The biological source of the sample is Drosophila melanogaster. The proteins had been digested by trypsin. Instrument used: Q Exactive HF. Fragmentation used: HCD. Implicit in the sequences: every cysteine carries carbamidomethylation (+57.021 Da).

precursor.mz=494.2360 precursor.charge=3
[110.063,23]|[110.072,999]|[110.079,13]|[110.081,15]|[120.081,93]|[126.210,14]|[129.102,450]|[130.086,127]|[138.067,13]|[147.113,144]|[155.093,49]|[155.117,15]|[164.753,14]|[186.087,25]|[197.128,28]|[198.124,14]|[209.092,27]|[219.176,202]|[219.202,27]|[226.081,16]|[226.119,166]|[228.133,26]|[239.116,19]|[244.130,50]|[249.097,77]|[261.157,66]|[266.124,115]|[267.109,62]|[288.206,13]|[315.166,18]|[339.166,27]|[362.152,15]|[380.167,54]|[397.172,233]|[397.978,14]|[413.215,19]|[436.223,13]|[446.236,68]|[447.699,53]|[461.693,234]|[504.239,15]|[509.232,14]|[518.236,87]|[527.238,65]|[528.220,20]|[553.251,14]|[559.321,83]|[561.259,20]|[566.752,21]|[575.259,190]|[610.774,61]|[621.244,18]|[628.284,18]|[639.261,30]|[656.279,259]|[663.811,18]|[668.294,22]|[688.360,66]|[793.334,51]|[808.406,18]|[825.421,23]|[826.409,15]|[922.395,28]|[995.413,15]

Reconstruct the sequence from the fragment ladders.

Precursor m/z 494.2360, charge 3+, neutral mass 1479.686 Da.

y series, read from the C-terminus, starting from water plus a proton (19.018):
y1 147.113: +128.095 = K
y2 261.157: +114.044 = N
y4 446.236: +185.079 = perhaps A + N, or G + Q (order unknown)
y5 559.321: +113.085 = L/I
y6 688.360: +129.039 = E
y7 825.421: +137.061 = H
What remains between the final y ion and the whole peptide (MH+)? 655.27 = a gap of unknown composition

The b ions, taken from the N-terminus, build up from a proton (1.007):
b2 266.124: +265.117 = perhaps H + Q (order unknown)
b3 380.167: +114.043 = N
b4 527.238: +147.071 = F
b5 656.279: +129.041 = E
b6 793.334: +137.055 = H

Reading, N- to C-terminus: <gap 265.117>NFEHEL<gap 185.079>NK (unresolved stretches are given as masses). Each L may be isoleucine.

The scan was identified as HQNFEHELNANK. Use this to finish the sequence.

Gap 265.117 -> HQ (265.117)
Gap 185.079 -> NA (185.080)
Calculated mass 1479.685 Da; observed 1479.686 Da.

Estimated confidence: near certain, 99%
Explained peaks: 110.07 = H immonium; 120.08 = F immonium; 129.10 = y(1)-H2O; 130.09 = y(1)-NH3; 147.11 = y(1); 186.09 = NA internal; 228.13 = LN internal; 244.13 = y(2)-NH3; 249.10 = b(2)-NH3; 261.16 = y(2); 266.12 = b(2); 267.11 = EH internal; 315.17 = y(3)-NH3; 362.15 = b(3)-H2O; 380.17 = b(3); 397.17 = b(6)++; 413.22 = y(7)++; 446.24 = y(4); 461.69 = b(7)++; 509.23 = b(4)-H2O; 518.24 = b(8)++; 527.24 = b(4); 528.22 = NFEH internal; 559.32 = y(5); 566.75 = b(9)-NH3++; 575.26 = b(9)++; 610.77 = b(10)++; 628.28 = a(5); 639.26 = b(5)-NH3; 656.28 = b(5); 663.81 = y(11)-NH3++; 688.36 = y(6); 793.33 = b(6); 808.41 = y(7)-NH3; 825.42 = y(7)